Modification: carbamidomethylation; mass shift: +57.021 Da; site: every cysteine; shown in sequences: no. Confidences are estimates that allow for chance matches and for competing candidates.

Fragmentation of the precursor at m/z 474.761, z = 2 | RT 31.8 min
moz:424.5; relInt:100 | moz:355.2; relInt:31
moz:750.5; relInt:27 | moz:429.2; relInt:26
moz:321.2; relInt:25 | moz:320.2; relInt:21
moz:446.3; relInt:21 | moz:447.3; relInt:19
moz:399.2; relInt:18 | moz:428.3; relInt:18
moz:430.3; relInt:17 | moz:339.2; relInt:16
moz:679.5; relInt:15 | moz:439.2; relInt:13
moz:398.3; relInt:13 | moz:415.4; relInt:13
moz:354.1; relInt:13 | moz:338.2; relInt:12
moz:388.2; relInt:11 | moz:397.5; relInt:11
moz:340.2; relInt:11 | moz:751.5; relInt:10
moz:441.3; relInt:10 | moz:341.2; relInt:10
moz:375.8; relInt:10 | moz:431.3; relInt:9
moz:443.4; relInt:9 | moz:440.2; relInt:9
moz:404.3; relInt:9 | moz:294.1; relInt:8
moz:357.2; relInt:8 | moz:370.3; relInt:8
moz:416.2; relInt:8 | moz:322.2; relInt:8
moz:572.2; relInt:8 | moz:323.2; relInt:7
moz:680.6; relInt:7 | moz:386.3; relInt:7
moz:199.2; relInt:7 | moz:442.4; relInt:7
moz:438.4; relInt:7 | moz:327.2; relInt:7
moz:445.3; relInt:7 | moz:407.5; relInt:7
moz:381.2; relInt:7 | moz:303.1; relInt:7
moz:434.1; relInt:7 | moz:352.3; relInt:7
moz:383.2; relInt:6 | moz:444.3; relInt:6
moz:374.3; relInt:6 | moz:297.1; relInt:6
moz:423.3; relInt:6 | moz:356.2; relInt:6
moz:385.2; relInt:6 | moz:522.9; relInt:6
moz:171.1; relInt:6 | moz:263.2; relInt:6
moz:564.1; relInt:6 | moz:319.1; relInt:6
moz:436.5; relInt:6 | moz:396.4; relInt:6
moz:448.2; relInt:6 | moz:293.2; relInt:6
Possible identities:
#1 TPASNAIFK (95%)
Modifications: none
Calculated monoisotopic mass: 947.5076 Da
Bonds covered: 5 of 8
Protein match: aspartate--tRNA ligase (TCDM_08491, V5AS93)
Location: 220-228
Protein's organism: Trypanosoma cruzi
Stretches of unproven order: N5-I7, F8-K9
Annotated peaks: y2 294.1, y6 679.5, y7 750.5, y7++ 375.8, y8++ 424.5, b2 199.2, b4 357.2, b4-H2O 339.2, a2 171.1, y6 iso1 680.6, y7 iso1 751.5

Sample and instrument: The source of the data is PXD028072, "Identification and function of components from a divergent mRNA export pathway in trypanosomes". Sample from Trypanosoma cruzi Dm28c. Recorded for this sample: strain: Dm28c; genotype: wild type. Peptides were generated by digestion with trypsin. Data were collected on LTQ Orbitrap XL ETD. Fragments were measured at unit resolution, so match them within 0.5 m/z.